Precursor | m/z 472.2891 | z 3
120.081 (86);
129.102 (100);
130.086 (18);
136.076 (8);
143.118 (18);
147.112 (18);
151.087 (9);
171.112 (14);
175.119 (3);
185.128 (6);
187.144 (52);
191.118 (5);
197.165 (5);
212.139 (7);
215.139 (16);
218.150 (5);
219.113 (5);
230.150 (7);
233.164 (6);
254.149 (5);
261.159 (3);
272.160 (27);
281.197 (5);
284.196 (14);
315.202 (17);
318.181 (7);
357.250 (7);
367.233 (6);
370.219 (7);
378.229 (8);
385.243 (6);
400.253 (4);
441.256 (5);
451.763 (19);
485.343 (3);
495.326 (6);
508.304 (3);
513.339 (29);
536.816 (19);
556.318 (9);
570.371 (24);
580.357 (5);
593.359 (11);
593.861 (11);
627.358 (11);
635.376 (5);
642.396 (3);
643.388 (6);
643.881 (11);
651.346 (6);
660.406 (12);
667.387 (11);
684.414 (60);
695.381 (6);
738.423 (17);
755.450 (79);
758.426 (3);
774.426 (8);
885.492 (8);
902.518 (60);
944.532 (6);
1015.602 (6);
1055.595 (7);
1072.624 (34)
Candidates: unknown
Observed mass: 1413.845 Da

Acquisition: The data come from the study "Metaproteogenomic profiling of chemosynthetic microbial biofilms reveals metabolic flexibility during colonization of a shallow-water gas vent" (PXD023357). Recorded for this sample: organism: microbial mat metagenome (Epsilon- and Gammaproteobacteria); material: filamentous microbial biofilm; setting: shallow-water marine gas vent, about 3 m depth; extract: total protein, Laemmli buffer and urea, in-gel trypsin digest; method: label-free nanoLC-MS/MS, C18, Q Exactive HF, data-dependent acquisition. The proteins were cleaved with trypsin.